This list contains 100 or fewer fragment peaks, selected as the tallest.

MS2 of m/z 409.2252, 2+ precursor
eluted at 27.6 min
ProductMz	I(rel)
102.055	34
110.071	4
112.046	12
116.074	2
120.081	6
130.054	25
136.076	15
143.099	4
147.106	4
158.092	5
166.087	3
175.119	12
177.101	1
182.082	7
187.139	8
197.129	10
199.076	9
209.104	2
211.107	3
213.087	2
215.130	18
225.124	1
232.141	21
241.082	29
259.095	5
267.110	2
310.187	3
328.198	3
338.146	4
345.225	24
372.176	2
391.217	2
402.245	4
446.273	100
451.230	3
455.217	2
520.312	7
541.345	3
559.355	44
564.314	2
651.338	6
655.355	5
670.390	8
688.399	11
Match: EELTLGR [0.99]
Modifications: none
Elemental formula: C34H60N10O13
Intensity explained: 63%
Order taken from the database: none
Marked peaks:
175.119 y1
232.141 y2
345.225 y3
446.273 y4
559.355 y5
688.399 y6
259.095 b2
372.176 b3
158.092 y1-NH3
328.198 y3-NH3
541.345 y5-H2O
670.390 y6-H2O
241.082 b2-H2O
455.217 b4-H2O
102.055 a1

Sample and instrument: enzyme=trypsin.